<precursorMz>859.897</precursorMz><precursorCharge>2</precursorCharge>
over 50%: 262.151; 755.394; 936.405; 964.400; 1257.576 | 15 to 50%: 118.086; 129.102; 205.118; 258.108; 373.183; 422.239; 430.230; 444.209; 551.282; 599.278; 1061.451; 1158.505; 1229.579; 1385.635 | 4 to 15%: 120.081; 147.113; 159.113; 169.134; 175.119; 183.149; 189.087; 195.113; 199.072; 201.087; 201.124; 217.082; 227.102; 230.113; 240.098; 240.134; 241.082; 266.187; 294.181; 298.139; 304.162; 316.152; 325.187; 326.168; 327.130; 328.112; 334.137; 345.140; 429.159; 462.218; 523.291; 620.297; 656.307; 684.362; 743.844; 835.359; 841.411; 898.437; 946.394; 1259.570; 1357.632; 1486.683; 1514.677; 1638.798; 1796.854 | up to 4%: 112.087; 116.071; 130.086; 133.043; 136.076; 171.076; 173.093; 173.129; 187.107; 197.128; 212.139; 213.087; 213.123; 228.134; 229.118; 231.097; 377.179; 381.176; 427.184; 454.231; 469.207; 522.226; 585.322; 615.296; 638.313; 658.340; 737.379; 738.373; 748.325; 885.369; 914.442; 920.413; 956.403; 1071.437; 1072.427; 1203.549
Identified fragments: none made
Shortlist: unassigned
Neutral mass: 1717.779 Da

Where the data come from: The study covers Spodoptera frugiperda and Trichoplusia ni. Sample details: strain: Sf21; material: cells; extract: tryptic peptides, high pH reversed-phase prefractionated; method: MaxQuant Andromeda peak list, HCD FTMS. Cleaved with trypsin. Multiply charged fragments may be listed at their singly charged m/z, since the data were charge-deconvoluted.